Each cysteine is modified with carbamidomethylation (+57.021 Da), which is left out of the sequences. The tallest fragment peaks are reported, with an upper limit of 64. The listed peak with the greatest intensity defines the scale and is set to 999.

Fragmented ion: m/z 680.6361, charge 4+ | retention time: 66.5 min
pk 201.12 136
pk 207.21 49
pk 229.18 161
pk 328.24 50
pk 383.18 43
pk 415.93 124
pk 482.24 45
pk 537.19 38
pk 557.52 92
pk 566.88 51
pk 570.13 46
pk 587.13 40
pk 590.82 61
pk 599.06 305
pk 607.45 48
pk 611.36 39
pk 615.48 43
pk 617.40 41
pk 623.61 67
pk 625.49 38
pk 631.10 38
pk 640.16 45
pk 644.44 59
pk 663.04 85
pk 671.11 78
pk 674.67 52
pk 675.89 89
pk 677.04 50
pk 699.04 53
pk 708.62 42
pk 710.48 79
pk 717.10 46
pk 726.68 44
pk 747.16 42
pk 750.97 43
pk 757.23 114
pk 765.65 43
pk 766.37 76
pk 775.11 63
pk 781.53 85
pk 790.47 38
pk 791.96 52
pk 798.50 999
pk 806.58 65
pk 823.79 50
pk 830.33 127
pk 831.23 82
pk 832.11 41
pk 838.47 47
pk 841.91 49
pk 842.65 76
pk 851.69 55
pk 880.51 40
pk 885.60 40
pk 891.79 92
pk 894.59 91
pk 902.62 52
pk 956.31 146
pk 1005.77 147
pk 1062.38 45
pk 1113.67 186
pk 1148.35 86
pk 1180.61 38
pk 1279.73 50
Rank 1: DIVPGDIVEVAVGDKVPADIRITSIK
Conf.: confident, 99%
Modified residues: none; Chemical formula: C121H207N31O39; Calculated mass: 2718.5167 Da; Precursor mass error: -0.5 ppm; Share of listed intensity explained: 53%; Bonds covered: 12 of 25; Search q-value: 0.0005; From protein: Calcium-transporting ATPase (ATP2A2, A0ABM5F2E0); Residues: 144-169; Neutral mass: 2718.515 Da
Identified fragments:
201.12 a2
229.18 b2
328.24 b3
415.93 y7²⁺
482.24 b5
557.52 y10²⁺
710.48 b7
757.23 y14²⁺
781.53 a8
798.50 y23³⁺
806.58 y15²⁺
830.33 y7
831.23 y7+i
891.79 y17²⁺
956.31 y18²⁺
1005.77 y19²⁺
1062.38 y20²⁺
1113.67 y10
1148.35 y22²⁺

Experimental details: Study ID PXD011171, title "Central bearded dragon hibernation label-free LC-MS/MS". This one is from Pogona vitticeps. Digestion enzyme: trypsin. The instrument in this experiment was Orbitrap Fusion Lumos. Fragment masses are of low resolution, good to about 0.5 m/z.